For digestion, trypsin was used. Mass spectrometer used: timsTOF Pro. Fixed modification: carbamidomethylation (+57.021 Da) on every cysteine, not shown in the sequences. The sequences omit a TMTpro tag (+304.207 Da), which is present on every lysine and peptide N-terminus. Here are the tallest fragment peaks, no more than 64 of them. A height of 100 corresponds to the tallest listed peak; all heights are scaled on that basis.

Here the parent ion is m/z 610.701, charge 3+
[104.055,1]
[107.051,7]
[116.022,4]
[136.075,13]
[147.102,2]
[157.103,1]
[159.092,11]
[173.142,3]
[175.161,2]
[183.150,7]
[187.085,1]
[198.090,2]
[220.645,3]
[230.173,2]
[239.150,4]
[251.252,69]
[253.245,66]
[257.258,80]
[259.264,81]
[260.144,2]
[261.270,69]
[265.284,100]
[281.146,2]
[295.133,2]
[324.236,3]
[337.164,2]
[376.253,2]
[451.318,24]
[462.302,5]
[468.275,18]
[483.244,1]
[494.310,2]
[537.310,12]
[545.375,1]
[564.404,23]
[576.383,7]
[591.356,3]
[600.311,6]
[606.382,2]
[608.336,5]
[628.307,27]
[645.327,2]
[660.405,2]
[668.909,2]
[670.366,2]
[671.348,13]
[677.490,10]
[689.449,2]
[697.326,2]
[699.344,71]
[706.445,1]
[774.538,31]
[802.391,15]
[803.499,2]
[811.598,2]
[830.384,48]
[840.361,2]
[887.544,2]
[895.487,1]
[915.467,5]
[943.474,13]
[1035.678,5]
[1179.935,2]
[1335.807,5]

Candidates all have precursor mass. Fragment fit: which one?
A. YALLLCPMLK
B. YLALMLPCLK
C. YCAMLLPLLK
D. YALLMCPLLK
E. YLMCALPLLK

Pick C, YCAMLLPLLK.

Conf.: 99%
Matched peaks: b3+ (699.344), b4+ (830.384), y4+ (774.538), b2+ (628.307), y1+ (451.318), y2+ (564.404), b1+ (468.275), a4+ (802.391), immonium Y (136.075), a3+ (671.348), b5+ (943.474), y3+ (677.490), a2+ (600.311), a5+ (915.467), immonium M (104.055)